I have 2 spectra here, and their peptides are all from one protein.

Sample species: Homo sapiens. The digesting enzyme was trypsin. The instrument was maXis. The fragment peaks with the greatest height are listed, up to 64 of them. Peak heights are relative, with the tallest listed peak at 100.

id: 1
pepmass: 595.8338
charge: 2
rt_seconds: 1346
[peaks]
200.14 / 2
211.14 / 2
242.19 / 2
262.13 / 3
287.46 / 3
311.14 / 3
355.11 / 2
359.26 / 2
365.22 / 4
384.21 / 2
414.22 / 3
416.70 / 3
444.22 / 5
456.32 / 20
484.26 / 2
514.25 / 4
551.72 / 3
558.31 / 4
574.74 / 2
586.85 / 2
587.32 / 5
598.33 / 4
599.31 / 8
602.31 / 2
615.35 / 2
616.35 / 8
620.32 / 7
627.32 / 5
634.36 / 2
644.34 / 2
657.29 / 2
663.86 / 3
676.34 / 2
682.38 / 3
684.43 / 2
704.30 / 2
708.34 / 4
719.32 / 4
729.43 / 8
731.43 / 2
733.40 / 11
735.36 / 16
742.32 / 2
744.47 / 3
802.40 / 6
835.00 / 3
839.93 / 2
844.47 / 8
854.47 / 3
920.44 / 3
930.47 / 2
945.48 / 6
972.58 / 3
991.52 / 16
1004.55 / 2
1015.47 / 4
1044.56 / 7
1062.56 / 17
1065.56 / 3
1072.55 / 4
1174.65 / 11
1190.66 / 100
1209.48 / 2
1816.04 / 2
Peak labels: precursor (1190.66), y4 (456.32), y9 (1062.56), y8 (991.52), b6 (735.36), y5 (616.35), y6 (729.43), y7 (844.47), b9 (1044.56), b8 (945.48), precursor-NH3²⁺ (587.32), b4-H2O (444.22), y6²⁺ (365.22), y7-NH3²⁺ (414.22), b7²⁺ (416.70), y3 (359.26), int. IC(cam)PL (484.26), b2 (200.14)
Peptide: KAFDIC(cam)PLVK
Confidence: secure, 99%

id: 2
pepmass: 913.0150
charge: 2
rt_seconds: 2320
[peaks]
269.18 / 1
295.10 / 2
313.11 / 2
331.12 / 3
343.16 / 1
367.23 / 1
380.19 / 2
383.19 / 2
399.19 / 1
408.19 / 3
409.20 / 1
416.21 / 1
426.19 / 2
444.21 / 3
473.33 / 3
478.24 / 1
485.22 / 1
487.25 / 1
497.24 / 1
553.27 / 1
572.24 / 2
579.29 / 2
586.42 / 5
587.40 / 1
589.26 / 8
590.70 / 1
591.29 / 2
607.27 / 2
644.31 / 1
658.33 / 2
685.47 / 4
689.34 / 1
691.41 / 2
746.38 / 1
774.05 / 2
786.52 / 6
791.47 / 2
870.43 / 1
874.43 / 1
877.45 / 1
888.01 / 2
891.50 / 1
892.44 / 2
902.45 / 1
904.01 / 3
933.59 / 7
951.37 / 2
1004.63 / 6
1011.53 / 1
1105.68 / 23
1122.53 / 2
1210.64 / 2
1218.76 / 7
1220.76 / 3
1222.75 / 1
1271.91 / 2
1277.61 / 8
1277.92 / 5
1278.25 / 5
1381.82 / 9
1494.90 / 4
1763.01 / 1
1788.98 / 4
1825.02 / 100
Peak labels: precursor (1825.02), y10 (1105.68), y12 (1381.82), b5-H2O (589.26), y8 (933.59), y11 (1218.76), y9 (1004.63), y7 (786.52), y6 (685.47), y13 (1494.90), b4 (444.21), precursor-H2O²⁺ (904.01), y4 (473.33), b3 (331.12), y12²⁺ (691.41), b8 (892.44), b4-H2O (426.19), b3-H2O (313.11), y14²⁺ (791.47), b10-H2O (1122.53), b5 (607.27), a4 (416.21), b8-H2O (874.43)
Peptide: ENSLYLTAFTVIGIRK
Confidence: secure, 99%

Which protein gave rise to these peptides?
Complement C5 (C5, P01031).